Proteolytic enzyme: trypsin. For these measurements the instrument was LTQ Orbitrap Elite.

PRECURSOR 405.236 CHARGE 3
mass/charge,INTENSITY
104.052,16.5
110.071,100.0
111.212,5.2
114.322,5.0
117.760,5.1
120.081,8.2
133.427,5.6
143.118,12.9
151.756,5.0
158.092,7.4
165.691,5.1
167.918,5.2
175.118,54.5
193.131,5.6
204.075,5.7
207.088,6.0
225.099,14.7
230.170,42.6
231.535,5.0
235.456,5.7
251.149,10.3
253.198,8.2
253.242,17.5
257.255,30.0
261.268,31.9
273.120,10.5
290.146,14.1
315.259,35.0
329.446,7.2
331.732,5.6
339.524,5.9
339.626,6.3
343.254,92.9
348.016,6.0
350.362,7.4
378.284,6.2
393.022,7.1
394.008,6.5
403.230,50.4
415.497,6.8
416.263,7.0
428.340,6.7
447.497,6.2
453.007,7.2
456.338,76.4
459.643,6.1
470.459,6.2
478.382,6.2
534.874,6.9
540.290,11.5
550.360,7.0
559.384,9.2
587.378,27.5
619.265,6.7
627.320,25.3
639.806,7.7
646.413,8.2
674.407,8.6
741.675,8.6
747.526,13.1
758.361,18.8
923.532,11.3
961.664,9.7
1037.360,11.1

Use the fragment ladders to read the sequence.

The precursor's neutral mass is 1212.686 Da, given m/z 405.236 and charge 3+.

y-ion series, C-terminus onward, starting at 19.018 (water plus a proton):
y1 175.118: +156.100 = R
y2 290.146: +115.028 = D
y3 403.230: +113.084 = L/I
y4 540.290: +137.060 = H
y5 627.320: +87.030 = S
y6 758.361: +131.041 = M
MH+ minus the last y ion: 455.33 = possibly L/I + L/I, after taking off the terminal +229.16

Reading from the N-terminal end, the b series starts at a proton (1.007):
b1 343.254: +342.247 = L/I with the terminal +229.16
b2 456.338: +113.084 = L/I
b3 587.378: +131.040 = M
b4 674.407: +87.029 = S

We match the spectrum to [+229.1629]-LIMSHLDR, calculated mass 1212.685 Da. The steps do not tell L from I, so the letters chosen there are not shown by the ladders.

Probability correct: 0.99
Peak annotations: 104.052 imm(M); 110.071 imm(H); 158.092 y1-NH3; 175.118 y1; 207.088 int. SH-H2O; 225.099 int. SH; 230.170 whole tag; 251.149 int. HL; 273.120 y2-NH3; 290.146 y2; 315.259 a1; 343.254 b1; 403.230 y3; 428.340 a2; 456.338 b2; 540.290 y4; 559.384 a3; 587.378 b3; 627.320 y5; 646.413 a4; 674.407 b4; 758.361 y6